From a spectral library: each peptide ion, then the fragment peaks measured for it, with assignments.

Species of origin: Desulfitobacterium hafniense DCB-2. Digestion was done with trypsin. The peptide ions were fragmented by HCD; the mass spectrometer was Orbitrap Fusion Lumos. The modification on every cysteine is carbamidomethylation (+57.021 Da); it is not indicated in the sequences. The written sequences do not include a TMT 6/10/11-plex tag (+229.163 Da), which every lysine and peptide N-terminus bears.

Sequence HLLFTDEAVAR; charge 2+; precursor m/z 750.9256
-----
110.072,0.240 imm(H)
116.071,0.057
120.081,0.063 imm(F)
136.076,0.373
156.066,0.044
158.093,0.105 y1-NH3
158.137,0.051
173.150,0.080
175.120,0.434 y1
176.160,0.106
178.253,0.434
180.077,0.052
181.098,0.046
186.154,0.042
188.160,0.127
201.088,0.071 int EA
209.104,0.047
210.101,0.043
217.083,0.046 int TD
223.156,0.050
229.131,0.126 y2-NH3
230.171,1.000 whole tag
245.078,0.070 int DE
246.157,0.074 y2
292.130,0.041
316.116,0.059 int DEA
328.200,0.056 y3-NH3
339.236,0.236 a1
343.256,0.051
367.231,0.649 b1
370.737,0.052
416.263,0.283 y4
417.162,0.078 int TDEA
452.321,0.080 a2
478.776,0.141 b6 2+
480.315,0.380 b2
528.279,0.046 y5-NH3
531.133,0.040
543.297,0.124 b7 2+
545.306,0.511 y5
593.400,0.285 b3
660.333,0.047 y6
677.319,0.045
723.376,0.045
729.435,0.040
740.469,0.108 b4
761.384,0.068 y7
841.518,0.046 b5
908.451,0.269 y8
925.474,0.040
956.543,0.160 b6
1011.288,0.045
1021.535,0.328 y9
1061.527,0.076
1085.590,0.130 b7
1134.619,0.431 y10
1156.622,0.150 b8
1161.597,0.050
1271.679,0.215
1325.690,0.041
1326.705,0.055
1342.715,0.344
1343.715,0.428
1346.726,0.129
-----
Confidence: near certain